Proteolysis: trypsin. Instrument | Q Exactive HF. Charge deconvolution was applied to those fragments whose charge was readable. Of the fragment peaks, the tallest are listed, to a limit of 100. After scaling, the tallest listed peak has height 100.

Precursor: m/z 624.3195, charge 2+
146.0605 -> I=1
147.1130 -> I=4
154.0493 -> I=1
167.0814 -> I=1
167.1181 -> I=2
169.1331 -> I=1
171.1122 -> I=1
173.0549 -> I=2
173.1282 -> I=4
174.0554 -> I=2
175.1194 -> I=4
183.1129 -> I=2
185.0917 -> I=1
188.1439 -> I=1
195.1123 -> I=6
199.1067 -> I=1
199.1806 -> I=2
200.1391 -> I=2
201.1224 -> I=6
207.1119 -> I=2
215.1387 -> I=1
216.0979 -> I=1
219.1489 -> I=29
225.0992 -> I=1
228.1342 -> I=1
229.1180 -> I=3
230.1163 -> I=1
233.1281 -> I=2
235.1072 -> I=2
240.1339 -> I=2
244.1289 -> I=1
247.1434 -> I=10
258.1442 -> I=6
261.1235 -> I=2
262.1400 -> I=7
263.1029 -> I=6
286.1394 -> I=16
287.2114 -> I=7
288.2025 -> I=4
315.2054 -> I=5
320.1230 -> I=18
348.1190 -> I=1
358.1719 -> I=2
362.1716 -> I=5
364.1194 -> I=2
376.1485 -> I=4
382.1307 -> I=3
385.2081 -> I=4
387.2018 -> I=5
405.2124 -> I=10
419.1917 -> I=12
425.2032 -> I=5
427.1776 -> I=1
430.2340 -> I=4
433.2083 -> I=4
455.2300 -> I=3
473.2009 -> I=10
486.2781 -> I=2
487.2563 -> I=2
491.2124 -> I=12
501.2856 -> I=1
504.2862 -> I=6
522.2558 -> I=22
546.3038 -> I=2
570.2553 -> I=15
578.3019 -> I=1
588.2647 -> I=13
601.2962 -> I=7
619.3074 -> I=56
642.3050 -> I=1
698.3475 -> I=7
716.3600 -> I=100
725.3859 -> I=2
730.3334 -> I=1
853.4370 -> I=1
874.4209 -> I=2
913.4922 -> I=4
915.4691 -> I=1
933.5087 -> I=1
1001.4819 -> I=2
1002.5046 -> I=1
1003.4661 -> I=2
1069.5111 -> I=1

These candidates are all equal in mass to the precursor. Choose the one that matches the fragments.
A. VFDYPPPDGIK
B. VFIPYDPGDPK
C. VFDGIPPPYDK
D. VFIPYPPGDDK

Answer C: VFDGIPPPYDK.

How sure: near certain, 99%
Identified fragments:
y(1) 147.1130
PP-CO internal 167.1181
GI internal 171.1122
DG internal 173.0549
PP internal 195.1123
a(2) 219.1489
PY-CO internal 233.1281
FD-CO internal 235.1072
y(2)-H2O 244.1289
b(2) 247.1434
PY internal 261.1235
y(2) 262.1400
FD internal 263.1029
DGI internal 286.1394
FDG internal 320.1230
b(3) 362.1716
PYD internal 376.1485
b(4) 419.1917
y(3) 425.2032
FDGI internal 433.2083
PPPY internal 455.2300
PPYD internal 473.2009
y(4) 522.2558
PPPYD internal 570.2553
y(5)-H2O 601.2962
y(5) 619.3074
y(6)-H2O 698.3475
y(6) 716.3600
y(9) 1001.4819